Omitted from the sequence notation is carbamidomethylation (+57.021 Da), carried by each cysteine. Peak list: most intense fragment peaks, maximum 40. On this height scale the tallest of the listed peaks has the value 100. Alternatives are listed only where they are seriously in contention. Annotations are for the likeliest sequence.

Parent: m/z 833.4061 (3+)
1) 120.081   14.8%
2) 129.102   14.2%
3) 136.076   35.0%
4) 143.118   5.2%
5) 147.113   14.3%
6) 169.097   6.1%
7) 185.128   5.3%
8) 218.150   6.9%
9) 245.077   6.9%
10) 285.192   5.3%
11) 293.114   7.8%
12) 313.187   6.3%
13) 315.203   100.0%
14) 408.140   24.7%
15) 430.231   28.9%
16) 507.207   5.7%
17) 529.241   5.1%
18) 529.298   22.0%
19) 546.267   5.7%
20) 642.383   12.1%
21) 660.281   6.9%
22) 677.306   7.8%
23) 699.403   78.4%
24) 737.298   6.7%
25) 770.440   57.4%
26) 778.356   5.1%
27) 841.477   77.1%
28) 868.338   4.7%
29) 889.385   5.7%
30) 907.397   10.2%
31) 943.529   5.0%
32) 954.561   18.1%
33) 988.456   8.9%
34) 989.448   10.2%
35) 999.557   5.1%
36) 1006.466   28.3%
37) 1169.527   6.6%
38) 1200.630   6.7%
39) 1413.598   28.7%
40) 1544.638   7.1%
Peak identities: 147.113 y1+ +K; 218.150 y2+ +A; 315.203 y3+ +P; 430.231 y4+ +D; 529.298 y5+ +V; 642.383 y6+ +I; 699.403 y7+ +G; 770.440 y8+ +A; 841.477 y9+ +A; 954.561 y10+ +I; 1200.630 y12+ +DM; 546.267 b6+; 677.306 b7+ +M; 778.356 b8+ +T; 907.397 b9+ +E; 1006.466 b10+ +V; 1169.527 b11+ +Y; 1413.598 b13+ +ED; 1544.638 b14+ +M; 529.241 b6-NH3+; 660.281 b7-NH3+; 889.385 b9-H2O+; 988.456 b10-H2O+; 989.448 b10-NH3+; 129.102 a2+; 169.097 int(PA); 185.128 int(IA); 245.077 int(ED); 293.114 int(YE); 313.187 int(IAAG); 408.140 int(YED); 507.207 int(VYED); 120.081 imm F; 136.076 imm Y
Proposed sequence: GVGFNAMTEVYEDMIAAGIVDPAK
Conf.: near certain
Also possible: none
Elemental formula: C110H172N26O36S2
Theoretical neutral mass: 2497.1869 Da
Error: +3.8 ppm
From protein: Chaperonin GroEL (groL, A0A857DKG4)
Position in protein: 472-495
Residues the ladder does not order: G1-A6

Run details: The digest was prepared with trypsin. Fragmentation: HCD; instrument: Orbitrap Exploris 480.